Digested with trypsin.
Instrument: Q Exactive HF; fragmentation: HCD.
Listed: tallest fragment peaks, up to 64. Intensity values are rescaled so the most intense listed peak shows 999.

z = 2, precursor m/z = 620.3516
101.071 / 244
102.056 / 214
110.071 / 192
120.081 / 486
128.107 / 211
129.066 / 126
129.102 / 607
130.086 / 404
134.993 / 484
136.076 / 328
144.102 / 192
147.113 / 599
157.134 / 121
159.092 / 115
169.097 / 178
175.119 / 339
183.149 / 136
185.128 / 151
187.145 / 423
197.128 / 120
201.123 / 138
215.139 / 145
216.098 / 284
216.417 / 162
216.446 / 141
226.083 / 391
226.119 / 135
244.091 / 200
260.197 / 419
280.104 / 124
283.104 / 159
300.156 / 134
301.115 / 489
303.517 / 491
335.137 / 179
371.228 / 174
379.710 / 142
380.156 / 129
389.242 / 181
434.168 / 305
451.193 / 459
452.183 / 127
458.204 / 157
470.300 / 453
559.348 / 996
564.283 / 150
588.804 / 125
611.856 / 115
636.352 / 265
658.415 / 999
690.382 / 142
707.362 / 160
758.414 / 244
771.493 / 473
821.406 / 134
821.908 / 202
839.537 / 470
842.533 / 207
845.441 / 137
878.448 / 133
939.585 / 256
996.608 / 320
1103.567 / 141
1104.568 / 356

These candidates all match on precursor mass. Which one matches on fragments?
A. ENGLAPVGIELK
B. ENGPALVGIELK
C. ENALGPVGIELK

(B)
Match counts for b and y ions: 10 for A, 12 for B and 7 for C.

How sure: 99%
Assignments:
102.056  a1
129.102  y1-H2O
130.086  y1-NH3
147.113  y1
157.134  int. AL-CO
169.097  int. PA
185.128  int. AL
216.098  a2
226.083  b2-H2O
226.119  int. GPA
244.091  b2
260.197  y2
283.104  b3-H2O
300.156  int. GIE
301.115  b3
371.228  y3-H2O
380.156  b4-H2O
389.242  y3
451.193  b5-H2O
452.183  b5-NH3
470.300  y9 2+
559.348  y5
564.283  b6-H2O
658.415  y6
771.493  y7
842.533  y8
939.585  y9
996.608  y10